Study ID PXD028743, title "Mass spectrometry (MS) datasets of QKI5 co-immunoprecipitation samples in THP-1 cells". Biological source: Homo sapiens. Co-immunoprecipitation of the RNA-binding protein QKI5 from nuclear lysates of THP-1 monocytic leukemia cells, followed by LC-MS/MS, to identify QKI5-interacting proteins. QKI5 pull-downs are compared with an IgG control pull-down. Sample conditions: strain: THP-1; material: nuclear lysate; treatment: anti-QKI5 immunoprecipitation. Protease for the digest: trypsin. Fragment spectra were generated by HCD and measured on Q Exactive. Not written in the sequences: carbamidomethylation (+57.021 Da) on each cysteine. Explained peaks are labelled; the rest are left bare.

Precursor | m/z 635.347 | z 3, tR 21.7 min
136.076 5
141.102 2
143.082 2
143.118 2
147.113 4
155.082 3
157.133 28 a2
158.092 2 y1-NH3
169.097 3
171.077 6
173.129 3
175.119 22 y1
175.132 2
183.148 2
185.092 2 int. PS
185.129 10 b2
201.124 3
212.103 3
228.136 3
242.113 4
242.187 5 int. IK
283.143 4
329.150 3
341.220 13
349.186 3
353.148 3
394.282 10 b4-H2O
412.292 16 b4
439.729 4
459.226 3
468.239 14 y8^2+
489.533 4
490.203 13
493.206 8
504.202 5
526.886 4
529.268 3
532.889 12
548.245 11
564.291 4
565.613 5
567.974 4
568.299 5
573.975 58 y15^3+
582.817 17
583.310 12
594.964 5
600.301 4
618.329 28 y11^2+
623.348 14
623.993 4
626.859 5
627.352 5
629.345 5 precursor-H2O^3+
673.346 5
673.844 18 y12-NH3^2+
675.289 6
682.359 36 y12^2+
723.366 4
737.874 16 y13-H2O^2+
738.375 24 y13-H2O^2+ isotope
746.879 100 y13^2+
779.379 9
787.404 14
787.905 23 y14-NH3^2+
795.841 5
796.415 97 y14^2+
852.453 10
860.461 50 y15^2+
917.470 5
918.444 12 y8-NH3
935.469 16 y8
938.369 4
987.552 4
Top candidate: AIKVEQATKPSFESGRR
Match probability: 0.99
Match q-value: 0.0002; Protein: RNA-binding motif protein, X chromosome (RBMX, P38159); Protein positions: 78-94; Protein's organism: Homo sapiens; Observed mass: 1903.019 Da; Residues whose order the peaks leave open: A1-I2, A7-K9, P10-R16